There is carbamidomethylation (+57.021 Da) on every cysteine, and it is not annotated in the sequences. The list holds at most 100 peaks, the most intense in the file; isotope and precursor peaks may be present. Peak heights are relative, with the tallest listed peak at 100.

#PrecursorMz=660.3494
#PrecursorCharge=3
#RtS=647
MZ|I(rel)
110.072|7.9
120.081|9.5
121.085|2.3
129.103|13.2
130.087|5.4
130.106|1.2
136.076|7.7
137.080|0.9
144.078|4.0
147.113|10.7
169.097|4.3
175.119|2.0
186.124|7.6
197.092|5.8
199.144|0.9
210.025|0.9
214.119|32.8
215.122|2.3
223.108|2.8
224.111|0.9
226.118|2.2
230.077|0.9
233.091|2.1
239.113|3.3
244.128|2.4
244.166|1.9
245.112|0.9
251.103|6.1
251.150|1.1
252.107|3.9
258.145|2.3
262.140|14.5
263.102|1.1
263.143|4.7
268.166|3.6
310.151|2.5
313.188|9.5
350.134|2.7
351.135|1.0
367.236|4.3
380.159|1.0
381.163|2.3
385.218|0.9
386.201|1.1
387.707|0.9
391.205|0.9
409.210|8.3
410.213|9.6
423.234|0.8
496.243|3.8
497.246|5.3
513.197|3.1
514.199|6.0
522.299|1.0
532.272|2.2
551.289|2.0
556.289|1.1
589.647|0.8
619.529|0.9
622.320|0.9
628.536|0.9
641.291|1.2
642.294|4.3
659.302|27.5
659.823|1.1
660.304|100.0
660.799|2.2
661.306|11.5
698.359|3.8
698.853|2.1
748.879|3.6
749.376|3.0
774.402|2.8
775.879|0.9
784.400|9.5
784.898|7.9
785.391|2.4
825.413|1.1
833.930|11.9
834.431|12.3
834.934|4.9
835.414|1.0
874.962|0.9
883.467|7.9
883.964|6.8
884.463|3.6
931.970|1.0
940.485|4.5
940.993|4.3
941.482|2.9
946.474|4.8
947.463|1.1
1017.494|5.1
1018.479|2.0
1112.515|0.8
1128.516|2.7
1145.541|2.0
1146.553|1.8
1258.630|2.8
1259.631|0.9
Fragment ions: immonium H 110.072, y1-H2O 129.103, y1-NH3 130.087, y1-H2O isotope 130.106, y1 147.113, a2 186.124, b2-NH3 197.092, internal VV 199.144, b2 214.119, b2 isotope 215.122, internal DN 230.077, internal TH 239.113, internal HL 251.150, y2-NH3 258.145, internal ATH 310.151, b3 313.188, y3-H2O 385.218, y3-NH3 386.201, y6 2+ 387.707, internal ATHL 423.234, y4 532.272, y15 3+ 556.289, y12 2+ 698.359, y13 2+ 748.879, y13 2+ isotope 749.376, y6 774.402, y14-NH3 2+ 775.879, y14 2+ 784.400, y14 2+ isotope 784.898, y15-NH3 2+ 825.413, y15 2+ 833.930, y15 2+ isotope 834.431, y15 2+ 2nd isotope 834.934, y16-NH3 2+ 874.962, y16 2+ 883.467, y16 2+ isotope 883.964, y16 2+ 2nd isotope 884.463, y17-NH3 2+ 931.970, y17 2+ 940.485, y17 2+ isotope 940.993, y8 946.474, y9 1017.494, y10-NH3 1128.516, y10 1145.541, y10 isotope 1146.553, y11 1258.630, y11 isotope 1259.631
Assignment: VNVVATHLQAGDNKEQQK
Reliability: 99%
Mods: none
Formula: C83H139N27O29
Monoisotopic mass: 1978.0232 Da
Error: +1.6 ppm
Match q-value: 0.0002
Protein: Sphingomyelin phosphodiesterase (PF3D7_1238600, Q8I537)
Protein positions: 225-242

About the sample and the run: Sample organism: Plasmodium falciparum 3D7. Experimental condition: strain: 3D7; material: gametocytes; extract: acid-extracted histones, in-gel digest. The digest was prepared with trypsin. MS/MS acquired on Q Exactive Plus.